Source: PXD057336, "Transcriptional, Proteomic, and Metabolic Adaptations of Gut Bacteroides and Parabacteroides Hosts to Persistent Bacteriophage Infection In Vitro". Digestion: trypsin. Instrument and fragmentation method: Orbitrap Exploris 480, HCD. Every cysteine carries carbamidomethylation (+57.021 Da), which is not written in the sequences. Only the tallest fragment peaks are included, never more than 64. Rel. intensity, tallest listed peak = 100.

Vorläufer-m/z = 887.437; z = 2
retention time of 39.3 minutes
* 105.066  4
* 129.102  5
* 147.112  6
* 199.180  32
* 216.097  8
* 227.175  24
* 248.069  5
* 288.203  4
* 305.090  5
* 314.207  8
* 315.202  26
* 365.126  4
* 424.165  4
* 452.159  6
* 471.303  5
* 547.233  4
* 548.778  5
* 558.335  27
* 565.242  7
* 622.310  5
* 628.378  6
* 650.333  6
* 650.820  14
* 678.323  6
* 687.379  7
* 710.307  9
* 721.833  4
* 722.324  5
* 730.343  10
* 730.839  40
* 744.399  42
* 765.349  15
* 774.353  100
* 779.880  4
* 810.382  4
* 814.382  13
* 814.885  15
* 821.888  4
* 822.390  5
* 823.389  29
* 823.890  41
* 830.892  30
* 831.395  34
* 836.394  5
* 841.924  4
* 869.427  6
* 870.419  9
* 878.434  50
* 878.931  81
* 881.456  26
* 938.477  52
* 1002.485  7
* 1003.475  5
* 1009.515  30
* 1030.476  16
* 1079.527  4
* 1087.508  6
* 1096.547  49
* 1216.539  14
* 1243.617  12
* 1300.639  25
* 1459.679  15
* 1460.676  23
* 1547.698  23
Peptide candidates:
1. ILSCGFSAGHGESRPAK | 0.99
Modifications: only the fixed ones
Elemental formula: C75H120N24O24S
Monoisotopic mass: 1772.8628 Da
Explained intensity: 85%
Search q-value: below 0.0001
Neutral mass: 1772.859 Da
Order taken from the database: P15-A16
Annotation:
* 129.102 = y1-H2O
* 147.112 = y1
* 199.180 = a2
* 216.097 = internal SAG
* 227.175 = b2
* 248.069 = internal SC
* 305.090 = internal SCG
* 314.207 = b3
* 315.202 = y3
* 365.126 = internal CGF
* 452.159 = internal SCGF
* 471.303 = y4
* 548.778 = y11 2+
* 558.335 = y5
* 622.310 = y12 2+
* 650.333 = a6
* 650.820 = y13 2+
* 678.323 = b6
* 687.379 = y6
* 721.833 = b14-NH3 2+
* 722.324 = y14-NH3 2+
* 730.343 = b14 2+
* 730.839 = y14 2+
* 744.399 = y7
* 774.353 = y15 2+
* 814.382 = b16 2+
* 814.885 = b16 2+ iso1
* 821.888 = y16-H2O 2+
* 822.390 = y16-NH3 2+
* 830.892 = y16 2+
* 831.395 = y16 2+ iso1
* 836.394 = b8
* 878.434 = prec-H2O 2+
* 878.931 = prec-NH3 2+
* 881.456 = y8
* 938.477 = y9
* 1002.485 = a10
* 1009.515 = y10
* 1030.476 = b10
* 1079.527 = y11-NH3
* 1096.547 = y11
* 1216.539 = b12
* 1243.617 = y12
* 1300.639 = y13
* 1459.679 = b14
* 1460.676 = y14
* 1547.698 = y15